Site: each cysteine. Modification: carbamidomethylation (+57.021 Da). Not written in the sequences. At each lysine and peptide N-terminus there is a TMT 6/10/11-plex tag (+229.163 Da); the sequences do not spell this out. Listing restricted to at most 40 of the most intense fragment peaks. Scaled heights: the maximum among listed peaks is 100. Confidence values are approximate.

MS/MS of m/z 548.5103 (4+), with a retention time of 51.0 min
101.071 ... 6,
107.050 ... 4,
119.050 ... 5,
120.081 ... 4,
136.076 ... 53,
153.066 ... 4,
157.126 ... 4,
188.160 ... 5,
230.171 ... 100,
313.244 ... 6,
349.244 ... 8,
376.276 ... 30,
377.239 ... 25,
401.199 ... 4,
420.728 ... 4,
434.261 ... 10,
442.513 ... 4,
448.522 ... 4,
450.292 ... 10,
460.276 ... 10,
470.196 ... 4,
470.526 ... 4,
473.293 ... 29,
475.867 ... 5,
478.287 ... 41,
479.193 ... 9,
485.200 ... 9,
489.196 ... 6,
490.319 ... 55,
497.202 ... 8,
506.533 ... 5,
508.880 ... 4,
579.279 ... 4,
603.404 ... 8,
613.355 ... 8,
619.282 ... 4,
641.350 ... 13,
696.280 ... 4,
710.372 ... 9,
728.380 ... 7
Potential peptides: {"FTYSM[Oxidation]DTMEQALNK with a calcium ion in place of two protons (+37.947 Da); the site is not settled": 0.45, "FTYSMDTM[Oxidation]EQALNK with a calcium ion in place of two protons (+37.947 Da); the site is not settled": 0.45}
Positional isomers that this scan does not fully resolve.
Taxon: Mus musculus; Neutral mass: 2190.012 Da
Peaks accounted for for the leading candidate: y1 = 376.28; y2 = 490.32; y3 = 603.40; b1 = 377.24; b2 = 478.29; b3 = 641.35; b4 = 728.38; y2-NH3 = 473.29; b2-H2O = 460.28; b4-H2O = 710.37; a1 = 349.24; a2 = 450.29; a3 = 613.36; imm. Q = 101.07; imm. F = 120.08; imm. Y = 136.08; tag ion = 230.17

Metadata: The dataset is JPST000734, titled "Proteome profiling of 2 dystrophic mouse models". The sample was prepared from Mus musculus. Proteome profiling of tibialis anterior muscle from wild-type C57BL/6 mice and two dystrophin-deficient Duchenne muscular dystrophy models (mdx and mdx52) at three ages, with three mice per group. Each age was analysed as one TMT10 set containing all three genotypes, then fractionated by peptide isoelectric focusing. Experimental condition: strain: C57BL/6 background; material: tibialis anterior muscle; health: mixed: healthy and Duchenne muscular dystrophy models; time: 16 weeks of age; multiplexed genotypes: wild type, mdx, mdx52 (3 mice each); fraction: IEF fraction 39. Proteolysis was carried out with trypsin. Instrument = Q Exactive; fragmentation = HCD.